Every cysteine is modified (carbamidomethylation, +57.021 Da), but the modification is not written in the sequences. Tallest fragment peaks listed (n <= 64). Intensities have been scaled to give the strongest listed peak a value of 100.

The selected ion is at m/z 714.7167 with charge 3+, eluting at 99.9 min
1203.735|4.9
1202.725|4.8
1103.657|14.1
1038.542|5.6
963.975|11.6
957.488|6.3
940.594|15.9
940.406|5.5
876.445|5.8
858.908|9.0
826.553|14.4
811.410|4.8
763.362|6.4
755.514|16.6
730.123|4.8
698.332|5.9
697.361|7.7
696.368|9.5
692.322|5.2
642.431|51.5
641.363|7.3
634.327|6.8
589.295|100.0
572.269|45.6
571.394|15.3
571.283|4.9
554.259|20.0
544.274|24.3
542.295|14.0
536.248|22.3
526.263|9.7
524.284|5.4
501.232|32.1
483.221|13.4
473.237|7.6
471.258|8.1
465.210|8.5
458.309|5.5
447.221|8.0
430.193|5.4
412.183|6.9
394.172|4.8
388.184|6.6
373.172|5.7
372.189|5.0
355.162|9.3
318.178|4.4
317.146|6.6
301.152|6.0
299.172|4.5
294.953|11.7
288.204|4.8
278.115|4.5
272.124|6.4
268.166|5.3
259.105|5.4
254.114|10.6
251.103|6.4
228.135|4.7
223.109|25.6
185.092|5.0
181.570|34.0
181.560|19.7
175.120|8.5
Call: SYEDFQK[Acetyl]VYNAIALK[Acetyl]LR, probable, 90%
Modifications: acetylation on K7 and acetylation on K15
Molecular formula: C99H152N24O29
Theoretical neutral mass: 2141.1157 Da
Matched intensity: 25%
Backbone bonds with an ion: 11 of 16
Taxon: Saccharomyces cerevisiae
Stretches of unproven order: S1-Y2, E3-K7
Explained peaks: y1 = 175.12, a2 = 223.11, b2 = 251.10, y2 = 288.20, NAI internal = 299.17, y3 = 458.31, y4 = 571.39, y5 = 642.43, y6 = 755.51, y7 = 826.55, b7 = 940.41, y8 = 940.59, y9 = 1103.66, y10 = 1202.73, y10 M+1 = 1203.74

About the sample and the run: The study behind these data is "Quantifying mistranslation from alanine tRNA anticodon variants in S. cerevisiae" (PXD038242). Sample source (organism): Saccharomyces cerevisiae. Recorded for this sample: material: cells; medium: medium lacking leucine and uracil. Peptides were produced with trypsin as the protease. Instrument: Orbitrap Eclipse (fragmentation by HCD).